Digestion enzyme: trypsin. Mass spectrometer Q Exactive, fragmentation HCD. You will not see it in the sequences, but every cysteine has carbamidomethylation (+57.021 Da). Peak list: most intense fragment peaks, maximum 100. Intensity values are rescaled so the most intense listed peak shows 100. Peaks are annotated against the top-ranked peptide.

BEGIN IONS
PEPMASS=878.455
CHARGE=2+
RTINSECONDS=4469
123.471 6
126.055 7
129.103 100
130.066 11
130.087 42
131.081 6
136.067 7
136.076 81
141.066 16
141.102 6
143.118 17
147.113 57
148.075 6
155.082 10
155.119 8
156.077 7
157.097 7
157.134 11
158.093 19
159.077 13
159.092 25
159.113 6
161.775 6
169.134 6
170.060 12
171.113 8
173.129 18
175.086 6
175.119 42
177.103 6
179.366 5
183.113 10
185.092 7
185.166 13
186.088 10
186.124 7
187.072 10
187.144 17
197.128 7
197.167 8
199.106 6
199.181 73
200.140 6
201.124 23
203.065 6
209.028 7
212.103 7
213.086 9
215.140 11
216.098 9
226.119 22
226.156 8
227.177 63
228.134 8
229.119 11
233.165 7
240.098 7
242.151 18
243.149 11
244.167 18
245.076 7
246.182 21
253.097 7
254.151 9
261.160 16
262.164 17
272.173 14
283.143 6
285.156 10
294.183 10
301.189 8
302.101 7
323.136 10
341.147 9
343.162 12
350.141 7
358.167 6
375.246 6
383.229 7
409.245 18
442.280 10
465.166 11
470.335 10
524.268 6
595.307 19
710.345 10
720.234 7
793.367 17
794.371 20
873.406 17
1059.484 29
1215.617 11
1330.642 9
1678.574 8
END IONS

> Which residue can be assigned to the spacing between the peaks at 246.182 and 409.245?
That is a gap of 163.063, so it matches tyrosine (Y) (residue mass 163.063).

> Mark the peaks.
{"147.113": "y1+ +K", "246.182": "y2+ +V", "409.245": "y3+ +Y", "524.268": "y4+ +D", "595.307": "y5+ +A", "710.345": "y6+ +D", "873.406": "y7+ +Y", "1059.484": "y8+ +W", "227.177": "b2+ +IL", "129.103": "y1-H2O+", "130.087": "y1-NH3+", "1215.617": "b10-NH3+", "1330.642": "b11-NH3+", "199.181": "a2+", "302.101": "DAD internal", "343.162": "IDN internal", "465.166": "YDAD internal", "136.076": "imm(Y)", "159.092": "imm(W)"}

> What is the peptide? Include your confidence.
ILIDNKWYDADYVK
Confidence: firm

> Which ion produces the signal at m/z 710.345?
mz=710.345; ion=y6+; description=the last 6 residues (DADYVK), charge 1+

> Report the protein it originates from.
Nitrite oxidoreductase subunit A (narG, Q1PZD8, Kuenenia stuttgartiensis), residues 365 to 378.